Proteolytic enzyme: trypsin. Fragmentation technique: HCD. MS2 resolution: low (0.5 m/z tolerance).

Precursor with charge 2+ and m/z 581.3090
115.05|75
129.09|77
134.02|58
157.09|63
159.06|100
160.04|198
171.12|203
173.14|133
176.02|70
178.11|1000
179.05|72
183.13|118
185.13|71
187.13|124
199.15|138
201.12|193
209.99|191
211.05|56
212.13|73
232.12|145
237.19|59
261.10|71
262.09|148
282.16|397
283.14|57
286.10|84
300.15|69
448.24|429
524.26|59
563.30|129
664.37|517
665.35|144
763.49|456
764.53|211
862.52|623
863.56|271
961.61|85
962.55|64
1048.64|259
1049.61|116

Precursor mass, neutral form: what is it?
The calculation (m/z − 1.00728) × 2 returns 1160.603 Da.

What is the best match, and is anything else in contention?
ISVVVTDSEGR - very strong

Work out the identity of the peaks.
{"y2": 232.12, "y4": 448.24, "y5": 563.30, "y6": 664.37, "y7": 763.49, "y8": 862.52, "y9": 961.61, "y10": 1048.64, "b2": 201.12, "b3": 300.15, "y1-H2O": 157.09, "b2-H2O": 183.13, "a2": 173.14, "y5^2 or b3-H2O": 282.16, "y6 M+1": 665.35, "y7 M+1": 764.53, "y8 M+1": 863.56, "y9 M+1": 962.55, "y10 M+1": 1049.61}

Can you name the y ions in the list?
y2, y4, y5, y6, y7, y8, y9 and y10.

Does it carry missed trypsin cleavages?
None present.